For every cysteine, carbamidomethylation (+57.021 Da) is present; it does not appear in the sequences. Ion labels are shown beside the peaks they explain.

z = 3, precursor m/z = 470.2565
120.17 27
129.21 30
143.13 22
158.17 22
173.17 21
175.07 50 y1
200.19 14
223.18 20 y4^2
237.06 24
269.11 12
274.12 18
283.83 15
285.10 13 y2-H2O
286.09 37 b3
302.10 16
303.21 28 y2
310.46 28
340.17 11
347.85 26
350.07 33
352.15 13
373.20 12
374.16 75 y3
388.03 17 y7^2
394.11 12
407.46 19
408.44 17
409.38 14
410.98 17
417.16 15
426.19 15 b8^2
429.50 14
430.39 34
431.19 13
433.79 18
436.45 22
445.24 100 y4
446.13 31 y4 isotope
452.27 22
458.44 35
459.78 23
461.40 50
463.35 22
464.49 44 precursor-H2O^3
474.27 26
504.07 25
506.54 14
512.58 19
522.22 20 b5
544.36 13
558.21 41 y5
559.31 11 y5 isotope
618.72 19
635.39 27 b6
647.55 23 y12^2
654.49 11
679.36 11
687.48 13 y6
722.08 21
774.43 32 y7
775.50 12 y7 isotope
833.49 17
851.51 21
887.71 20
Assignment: DGLVHISELAAQR (0.99)
Mods: none; Chemical formula: C60H101N19O20; Monoisotopic mass: 1407.7470 Da; Intensity explained: 40%; Bonds covered: 10 of 12; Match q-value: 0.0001; Protein match: Polyribonucleotide nucleotidyltransferase (pnp, A9W8P8); Residues: 647-659; Protein's organism: Methylorubrum extorquens; Precursor neutral mass: 1407.748 Da; Residues the ladder does not order: G2-L3, V4-H5

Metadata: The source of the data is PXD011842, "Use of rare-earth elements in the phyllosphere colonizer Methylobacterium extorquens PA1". The sample was obtained from Methylorubrum extorquens PA1. Conditions of this sample: strain: PA1; material: bacterial cells; setting: in planta (Arabidopsis thaliana phyllosphere). Digestion was done with trypsin. Note that the data were acquired on Orbitrap Fusion with HCD fragmentation. Fragment tolerance: 0.5 m/z.